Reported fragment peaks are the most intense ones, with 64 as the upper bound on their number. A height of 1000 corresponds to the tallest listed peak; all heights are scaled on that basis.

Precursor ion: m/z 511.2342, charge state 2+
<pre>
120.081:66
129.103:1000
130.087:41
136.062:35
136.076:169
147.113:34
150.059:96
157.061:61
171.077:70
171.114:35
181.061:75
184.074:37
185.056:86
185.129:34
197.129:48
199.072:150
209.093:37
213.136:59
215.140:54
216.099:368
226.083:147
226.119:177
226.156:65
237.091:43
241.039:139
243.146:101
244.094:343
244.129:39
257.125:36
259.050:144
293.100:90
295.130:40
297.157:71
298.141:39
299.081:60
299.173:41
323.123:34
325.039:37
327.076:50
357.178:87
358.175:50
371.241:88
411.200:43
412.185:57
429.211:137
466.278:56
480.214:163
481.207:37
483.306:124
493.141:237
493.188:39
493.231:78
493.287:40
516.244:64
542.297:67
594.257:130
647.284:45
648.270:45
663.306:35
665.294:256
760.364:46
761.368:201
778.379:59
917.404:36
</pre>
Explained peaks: 150.059: y1+ +M, 237.091: y2+ +S, 480.214: y4+ +KD, 594.257: y5+ +N, 665.294: y6+ +A, 778.379: y7+ +I, 244.094: b2+ +NE, 357.178: b3+ +I, 647.284: y6-H2O+, 648.270: y6-NH3+, 760.364: y7-H2O+, 226.083: b2-H2O+, 216.099: a2+, 299.173: internal IAN, 358.175: internal NKD, 429.211: internal ANKD
Peptide call: NEIANKDSM
Probability correct: 0.99
Lower-ranked matches: -
Formula: C40H68N12O17S; Theoretical neutral mass: 1020.4546 Da; Explained intensity: 32%; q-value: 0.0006; From protein: Liprin-alpha-1 (PPFIA1, Q13136); Location: 348-356; Taxon: Homo sapiens; Precursor neutral mass: 1020.454 Da

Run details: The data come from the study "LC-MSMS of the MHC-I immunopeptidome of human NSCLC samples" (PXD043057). Organism: Homo sapiens. Recorded for this sample: material: lung tumor tissue; clinical group: non-small cell lung carcinoma; extract: MHC class I immunoprecipitation (W6/32), eluted peptides. No enzymatic digestion preceded the measurement of these peptides. Mass spectrometer: orbitrap.